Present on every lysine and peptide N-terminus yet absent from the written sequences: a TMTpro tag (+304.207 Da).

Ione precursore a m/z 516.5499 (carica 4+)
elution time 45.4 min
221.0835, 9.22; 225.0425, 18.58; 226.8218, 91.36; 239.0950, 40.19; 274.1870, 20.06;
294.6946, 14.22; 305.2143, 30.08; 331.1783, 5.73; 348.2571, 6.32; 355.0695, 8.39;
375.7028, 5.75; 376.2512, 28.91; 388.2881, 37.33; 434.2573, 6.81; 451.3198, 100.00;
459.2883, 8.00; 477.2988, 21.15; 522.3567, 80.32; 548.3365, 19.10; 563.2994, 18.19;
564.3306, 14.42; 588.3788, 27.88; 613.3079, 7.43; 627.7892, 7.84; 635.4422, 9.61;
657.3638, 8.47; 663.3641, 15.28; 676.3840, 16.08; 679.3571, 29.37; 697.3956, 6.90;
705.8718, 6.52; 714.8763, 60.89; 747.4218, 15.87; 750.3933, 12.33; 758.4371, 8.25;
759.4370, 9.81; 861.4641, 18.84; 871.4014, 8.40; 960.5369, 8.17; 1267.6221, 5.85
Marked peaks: {"whole tag": 305.2143, "a1": 348.2571, "b1": 376.2512, "y1": 451.3198, "b2-H2O": 459.2883, "b2": 477.2988, "y2": 522.3567, "internal DK": 548.3365, "b3": 564.3306, "y3": 635.4422, "b7^2": 657.3638, "internal DKD": 663.3641, "b4": 679.3571, "b8-H2O^2": 705.8718, "b8^2": 714.8763, "internal DSDK": 750.3933}
Candidates, best first:
  ATSDSDKDLAK (confidence 0.99)
Modified residues: only the fixed ones | Chemical formula: C70[13C]21H154N16[15N]6O30 | Calculated monoisotopic mass: 2062.1728 Da | Mass error: -1.1 ppm | Intensity explained: 52% | Cleavages seen: 8 of 10 | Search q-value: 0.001 | Protein's organism: Bdellovibrio bacteriovorus | Neutral mass: 2062.170 Da | Order taken from the database: S5-K7
Likely co-fragmented peptide: EEIANVHK, 3+, precursor 516.64. Ions: b2 563.2994, y2 588.3788, b3 676.3840, b4 747.4218, b5 861.4641, b6 960.5369

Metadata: The sample is from Bdellovibrio bacteriovorus HD100. Recorded for this sample: strain: HD100 and K-12 MG1655; material: cell pellet; genotype: wild type; medium: Ca/HEPES buffer. Enzymatic digestion was performed using trypsin. Note that the instrument was Orbitrap Fusion Lumos.